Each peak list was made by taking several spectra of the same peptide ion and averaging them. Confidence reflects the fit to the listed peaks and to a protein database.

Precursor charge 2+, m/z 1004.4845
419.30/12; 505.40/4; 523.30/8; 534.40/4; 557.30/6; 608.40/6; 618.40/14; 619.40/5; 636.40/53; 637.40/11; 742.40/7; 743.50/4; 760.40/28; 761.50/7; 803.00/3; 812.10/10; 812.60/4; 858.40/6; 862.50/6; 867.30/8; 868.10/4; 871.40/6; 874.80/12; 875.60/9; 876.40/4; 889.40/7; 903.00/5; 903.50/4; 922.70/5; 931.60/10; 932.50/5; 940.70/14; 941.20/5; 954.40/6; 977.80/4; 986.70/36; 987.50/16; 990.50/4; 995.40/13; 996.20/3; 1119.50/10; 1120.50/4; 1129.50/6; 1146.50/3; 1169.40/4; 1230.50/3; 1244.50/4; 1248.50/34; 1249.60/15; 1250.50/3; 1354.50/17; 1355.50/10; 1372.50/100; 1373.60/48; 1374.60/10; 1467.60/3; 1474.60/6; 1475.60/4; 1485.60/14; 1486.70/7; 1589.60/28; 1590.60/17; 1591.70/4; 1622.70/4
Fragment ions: 419.30 (y4) | 534.40 (y5) | 760.40 (y7) | 889.40 (y8) | 1146.50 (y10) | 1372.50 (y12) | 1485.60 (y13) | 1622.70 (y14) | 812.10 (y14++) | 523.30 (b5) | 636.40 (b6) | 862.50 (b8) | 990.50 (b9) | 1119.50 (b10) | 1248.50 (b11) | 1474.60 (b13) | 1589.60 (b14) | 931.60 (b17++) | 742.40 (y7-H2O) | 871.40 (y8-H2O) | 1129.50 (y10-NH3) | 1354.50 (y12-H2O) | 1467.60 (y13-H2O) | 618.40 (b6-H2O) | 1230.50 (b11-H2O) | 608.40 (a6) | 995.40 (parent-H2O++) | 637.40 (b6 iso1) | 761.50 (y7 iso1) | 1120.50 (b10 iso1) | 1249.60 (b11 iso1) | 1355.50 (y12-H2O iso1) | 1373.60 (y12 iso1) | 1475.60 (b13 iso1) | 1486.70 (y13 iso1) | 1590.60 (b14 iso1)
Leading candidate: GSIQHLPEQEEPEDSKGK
P(correct): 99%
PTMs: none | Elemental formula: C84H134N24O33 | Share of listed intensity explained: 73% | Bonds covered: 10 of 17 | From protein: Fetuin-B (Fetub, Q9QX79) | Protein positions: 302-319

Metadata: Sample: Rattus norvegicus. Fragmentation technique: CID. MS2 resolution: low (0.5 m/z tolerance).